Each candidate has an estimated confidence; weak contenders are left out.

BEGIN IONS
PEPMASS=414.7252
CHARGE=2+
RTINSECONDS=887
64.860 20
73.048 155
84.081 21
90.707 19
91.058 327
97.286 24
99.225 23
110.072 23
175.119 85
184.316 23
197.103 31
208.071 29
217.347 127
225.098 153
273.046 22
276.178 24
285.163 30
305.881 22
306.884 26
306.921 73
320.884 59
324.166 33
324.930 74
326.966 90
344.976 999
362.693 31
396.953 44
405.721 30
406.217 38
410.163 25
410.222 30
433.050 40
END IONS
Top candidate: SHVSSRR - medium
Observed mass: 827.436 Da
Peaks accounted for: b2 225.098, y1 175.119, precursor-NH3++ 406.217, b3 324.166, y6-NH3++ 362.693, a2 197.103, precursor-H2O++ 405.721, Imm-H 110.072

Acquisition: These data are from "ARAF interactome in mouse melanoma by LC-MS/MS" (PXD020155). The sample analysed here came from Mus musculus. Sample conditions: strain: NRAS-mutated mouse melanoma cells; material: cultured melanoma cells; medium: HAM F-12 with 10% fetal bovine serum; extract: anti-ARAF immunoprecipitation, on-bead tryptic digest. Digestion of the proteins employed trypsin. These are HCD spectra acquired on Q Exactive HF-X.